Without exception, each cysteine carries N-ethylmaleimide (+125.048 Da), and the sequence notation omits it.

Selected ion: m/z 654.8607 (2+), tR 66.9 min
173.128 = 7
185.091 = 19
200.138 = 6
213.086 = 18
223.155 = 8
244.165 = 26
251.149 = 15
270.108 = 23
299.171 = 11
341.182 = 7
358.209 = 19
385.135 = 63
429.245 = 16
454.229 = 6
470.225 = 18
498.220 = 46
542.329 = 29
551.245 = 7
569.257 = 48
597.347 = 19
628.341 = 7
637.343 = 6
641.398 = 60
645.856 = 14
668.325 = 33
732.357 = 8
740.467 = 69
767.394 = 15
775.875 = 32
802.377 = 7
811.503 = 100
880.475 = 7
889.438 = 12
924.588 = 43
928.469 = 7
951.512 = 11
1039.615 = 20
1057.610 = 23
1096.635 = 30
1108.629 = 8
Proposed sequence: DPGDLAVVLANPK
Confidence: 99%
Mods: none
Formula: C58H97N15O19
Monoisotopic mass: 1307.7085 Da
Explained intensity: 84%
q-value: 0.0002
Precursor neutral mass: 1307.707 Da
Fragment matches:
173.128 = 7 "?"
185.091 = 19 "a2"
200.138 = 6 "?"
213.086 = 18 "b2"
223.155 = 8 "?"
244.165 = 26 "y2"
251.149 = 15 "?"
270.108 = 23 "b3"
299.171 = 11 "internal LAN"
341.182 = 7 "y3-NH3"
358.209 = 19 "y3"
385.135 = 63 "b4"
429.245 = 16 "y4"
454.229 = 6 "internal PGDLA"
470.225 = 18 "a5"
498.220 = 46 "b5"
542.329 = 29 "y5"
551.245 = 7 "b6-H2O"
569.257 = 48 "b6"
597.347 = 19 "y12^2+"
628.341 = 7 "?"
637.343 = 6 "?"
641.398 = 60 "y6"
645.856 = 14 "parent-H2O^2+"
668.325 = 33 "b7"
732.357 = 8 "?"
740.467 = 69 "y7"
767.394 = 15 "b8"
775.875 = 32 "?"
802.377 = 7 "?"
811.503 = 100 "y8"
880.475 = 7 "b9"
889.438 = 12 "?"
924.588 = 43 "y9"
928.469 = 7 "?"
951.512 = 11 "b10"
1039.615 = 20 "y10"
1057.610 = 23 "?"
1096.635 = 30 "y11"
1108.629 = 8 "?"

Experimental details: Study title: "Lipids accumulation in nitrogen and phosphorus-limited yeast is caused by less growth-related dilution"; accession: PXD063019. Species in the dataset: Yarrowia lipolytica and Rhodotorula toruloides. Sample details: strain: IFO0880; material: cells; method: label-free data-dependent acquisition, Orbitrap Fusion Lumos. Cleaved with trypsin. Fragmentation was done with HCD.